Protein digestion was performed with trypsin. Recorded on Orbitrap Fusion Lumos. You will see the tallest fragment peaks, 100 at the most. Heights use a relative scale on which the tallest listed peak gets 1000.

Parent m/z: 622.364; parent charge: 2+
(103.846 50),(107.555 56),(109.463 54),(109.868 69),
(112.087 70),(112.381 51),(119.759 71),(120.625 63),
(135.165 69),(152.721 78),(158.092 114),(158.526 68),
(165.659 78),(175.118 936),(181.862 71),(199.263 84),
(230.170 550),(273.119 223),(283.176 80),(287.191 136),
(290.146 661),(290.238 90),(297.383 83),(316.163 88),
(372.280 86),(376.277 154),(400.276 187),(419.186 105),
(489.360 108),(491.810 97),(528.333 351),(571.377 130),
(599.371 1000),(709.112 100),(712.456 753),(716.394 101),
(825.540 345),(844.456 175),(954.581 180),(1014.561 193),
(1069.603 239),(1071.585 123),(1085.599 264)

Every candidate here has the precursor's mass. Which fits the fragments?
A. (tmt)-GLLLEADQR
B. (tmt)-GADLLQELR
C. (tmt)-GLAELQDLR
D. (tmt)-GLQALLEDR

(tmt)-GLQALLEDR (D). Count the b and y ions that match: 5 for A, 3 for B, 5 for C and 13 for D.

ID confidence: 0.99
Fragment ions: b4 at 599.37, y1 at 175.12, b5 at 712.46, y2 at 290.15, intact tag at 230.17, b3 at 528.33, b6 at 825.54, b8 at 1069.60, y2-17 at 273.12, b2 at 400.28, b7 at 954.58, y7 at 844.46, b1 at 287.19, a4 at 571.38, y1-17 at 158.09, y3 at 419.19, y6 at 716.39, a2 at 372.28, imm. R-17 at 112.09